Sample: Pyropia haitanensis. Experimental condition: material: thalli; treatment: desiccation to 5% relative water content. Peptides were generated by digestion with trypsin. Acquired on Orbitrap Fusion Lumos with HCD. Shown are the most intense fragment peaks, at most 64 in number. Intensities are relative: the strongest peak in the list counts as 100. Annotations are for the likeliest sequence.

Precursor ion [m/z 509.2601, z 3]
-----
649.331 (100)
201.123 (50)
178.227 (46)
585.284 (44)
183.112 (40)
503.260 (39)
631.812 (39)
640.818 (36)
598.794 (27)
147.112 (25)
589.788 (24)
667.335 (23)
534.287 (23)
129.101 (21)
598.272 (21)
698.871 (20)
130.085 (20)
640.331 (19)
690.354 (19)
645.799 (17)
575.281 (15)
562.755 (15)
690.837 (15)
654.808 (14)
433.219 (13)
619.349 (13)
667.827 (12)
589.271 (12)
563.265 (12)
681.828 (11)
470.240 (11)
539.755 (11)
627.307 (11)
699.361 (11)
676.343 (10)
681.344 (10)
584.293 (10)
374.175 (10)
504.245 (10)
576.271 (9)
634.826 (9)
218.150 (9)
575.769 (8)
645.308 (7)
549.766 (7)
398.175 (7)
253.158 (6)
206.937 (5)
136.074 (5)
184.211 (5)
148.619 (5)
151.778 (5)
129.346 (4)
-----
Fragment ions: -
First choice: no peptide assigned
Precursor neutral mass: 1524.758 Da